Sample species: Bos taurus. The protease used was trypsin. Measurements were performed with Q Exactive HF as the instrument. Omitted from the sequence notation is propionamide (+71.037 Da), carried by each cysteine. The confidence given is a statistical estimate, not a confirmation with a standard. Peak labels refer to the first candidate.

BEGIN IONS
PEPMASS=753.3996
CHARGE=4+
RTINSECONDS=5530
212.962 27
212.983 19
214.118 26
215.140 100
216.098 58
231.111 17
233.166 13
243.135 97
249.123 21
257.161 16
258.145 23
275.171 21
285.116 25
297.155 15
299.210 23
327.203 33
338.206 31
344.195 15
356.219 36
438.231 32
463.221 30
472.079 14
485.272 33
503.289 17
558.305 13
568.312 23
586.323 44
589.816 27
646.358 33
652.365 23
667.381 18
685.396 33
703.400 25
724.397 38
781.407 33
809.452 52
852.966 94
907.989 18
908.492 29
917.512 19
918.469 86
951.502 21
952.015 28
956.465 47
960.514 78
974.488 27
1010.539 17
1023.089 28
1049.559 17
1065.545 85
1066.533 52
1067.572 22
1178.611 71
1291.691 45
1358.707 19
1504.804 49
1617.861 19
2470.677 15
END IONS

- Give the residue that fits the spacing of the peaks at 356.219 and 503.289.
  Gap of 147.070 observed, consistent with residue mass 147.068 for phenylalanine (F).

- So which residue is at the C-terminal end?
  Lysine (K).

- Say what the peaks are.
  int. GGV = 214.118 | a2 = 215.140 | int. SQ = 216.098 | int. FT-18 = 231.111 | b2 = 243.135 | int. FT = 249.123 | y2-18 = 257.161 | y2-17 = 258.145 | y2 = 275.171 | int. IGGV = 327.203 | b3-18 = 338.206 | b3 = 356.219 | y3 = 438.231 | int. FTVD = 463.221 | b4-18 = 485.272 | b4 = 503.289 | b5-18 = 586.323 | y9(2+) = 589.816 | y10(2+) = 646.358 | y5 = 652.365 | b6-18 = 685.396 | b6 = 703.400 | y12(2+) = 724.397 | y6 = 781.407 | y14(2+) = 809.452 | y15(2+) = 852.966 | y16-18(2+) = 907.989 | y16-17(2+) = 908.492 | y7 = 918.469 | y17-18(2+) = 951.502 | y17-17(2+) = 952.015 | y17(2+) = 960.514 | b9-18 = 974.488 | y8 = 1065.545 | b11 = 1178.611 | y10 = 1291.691 | y13 = 1504.804

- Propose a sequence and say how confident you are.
  ELLFTVDSSVSQSIGGVILFHETLYQK
Assignment confidence: near certain, 99%
Lower-ranked matches: none close